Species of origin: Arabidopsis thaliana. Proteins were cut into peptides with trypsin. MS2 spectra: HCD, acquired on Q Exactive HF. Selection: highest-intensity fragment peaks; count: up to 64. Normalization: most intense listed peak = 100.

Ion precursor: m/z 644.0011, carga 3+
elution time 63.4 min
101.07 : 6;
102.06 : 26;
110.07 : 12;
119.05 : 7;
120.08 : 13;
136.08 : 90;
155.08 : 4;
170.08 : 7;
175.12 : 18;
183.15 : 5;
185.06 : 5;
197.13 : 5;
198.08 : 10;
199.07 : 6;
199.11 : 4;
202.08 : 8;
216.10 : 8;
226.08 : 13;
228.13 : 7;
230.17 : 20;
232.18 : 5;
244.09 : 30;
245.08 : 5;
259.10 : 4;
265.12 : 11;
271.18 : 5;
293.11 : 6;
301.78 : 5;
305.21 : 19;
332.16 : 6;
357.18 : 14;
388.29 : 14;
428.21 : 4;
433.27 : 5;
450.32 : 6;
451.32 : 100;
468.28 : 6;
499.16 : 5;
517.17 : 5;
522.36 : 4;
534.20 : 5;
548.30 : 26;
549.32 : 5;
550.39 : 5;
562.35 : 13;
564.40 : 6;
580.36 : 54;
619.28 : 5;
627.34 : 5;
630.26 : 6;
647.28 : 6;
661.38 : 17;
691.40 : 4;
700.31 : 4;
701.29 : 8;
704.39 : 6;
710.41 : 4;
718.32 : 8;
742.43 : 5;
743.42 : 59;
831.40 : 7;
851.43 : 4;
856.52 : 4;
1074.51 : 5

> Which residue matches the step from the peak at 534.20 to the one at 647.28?
A difference of 113.08 is observed; it matches leucine or isoleucine (L/I), residue mass 113.08.

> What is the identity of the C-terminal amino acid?
K, lysine.

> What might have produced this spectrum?
1) SNGQM(+15.99)LAINEIYEK(+304.21): very strong, 99%

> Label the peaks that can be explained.
101.07: imm(Q) | 102.06: imm(E) | 136.08: imm(Y) | 185.06: b2-NH3 | 202.08: b2 | 216.10: internal NE-CO | 226.08: internal NE-H2O | 228.13: internal IN | 244.09: internal NE | 259.10: b3 | 265.12: internal YE-CO | 293.11: internal YE | 305.21: cleaved tag | 332.16: internal M(+15.99)LA | 357.18: internal INE | 428.21: internal AINE | 451.32: y1 | 517.17: b5-NH3 | 534.20: b5 | 562.35: y2-H2O | 580.36: y2 | 619.28: a6 | 630.26: b6-NH3 | 647.28: b6 | 700.31: b7-H2O | 701.29: b7-NH3 | 718.32: b7 | 743.42: y3 | 831.40: b8 | 856.52: y4

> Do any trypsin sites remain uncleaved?
None were missed.

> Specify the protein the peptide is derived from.
Large ribosomal subunit protein eL20y (RPL18AB, P51418), residues 56 to 69; number of other genes with the same peptide: 2.

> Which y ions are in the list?
y1, y2, y3 and y4.